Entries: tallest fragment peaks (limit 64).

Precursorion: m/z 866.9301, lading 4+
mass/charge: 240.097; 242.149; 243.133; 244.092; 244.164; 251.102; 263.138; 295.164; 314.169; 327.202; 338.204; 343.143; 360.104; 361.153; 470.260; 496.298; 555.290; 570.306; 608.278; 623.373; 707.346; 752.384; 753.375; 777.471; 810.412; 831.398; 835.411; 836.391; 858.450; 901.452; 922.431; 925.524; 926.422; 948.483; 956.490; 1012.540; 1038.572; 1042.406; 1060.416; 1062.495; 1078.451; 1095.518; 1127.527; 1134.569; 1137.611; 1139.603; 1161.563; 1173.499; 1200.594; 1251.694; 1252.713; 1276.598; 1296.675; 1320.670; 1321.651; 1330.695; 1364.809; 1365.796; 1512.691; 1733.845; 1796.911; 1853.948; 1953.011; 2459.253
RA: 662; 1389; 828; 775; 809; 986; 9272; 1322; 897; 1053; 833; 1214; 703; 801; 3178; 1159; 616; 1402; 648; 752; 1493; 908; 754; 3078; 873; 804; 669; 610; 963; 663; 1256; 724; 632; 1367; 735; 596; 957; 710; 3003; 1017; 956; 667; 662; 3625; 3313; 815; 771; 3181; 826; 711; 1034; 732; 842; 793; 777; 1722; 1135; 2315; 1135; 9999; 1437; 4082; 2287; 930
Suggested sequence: DNLH(+57.02)AVFC(+57.02)LAENAVGPNATRPDDIHLLYSGK
ID confidence: 20%
Not ruled out: D(+57.02)NLHAVFC(+57.02)LAENAVGPNATRPDDIHLLYSGK 10%; (+57.02)-DNLHAVFC(+57.02)LAENAVGPNATRPDDIHLLYSGK 5%
The doubt is over which residue is modified.
Peak assignments, assuming the first: b5 = 608.278 | b6 = 707.346 | y19^2+ = 1012.540 | b20-H2O^2+ = 1095.518 | b9 = 1127.527 | b13 = 1512.691 | y16 = 1796.911 | y17 = 1853.948 | y18 = 1953.011

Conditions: The sample under study is from Mus musculus. The sample: strain: NOD; material: pancreatic islets. Proteins were proteolysed with trypsin. The measurements were made on timsTOF. Charge deconvolution was applied to those fragments whose charge was readable.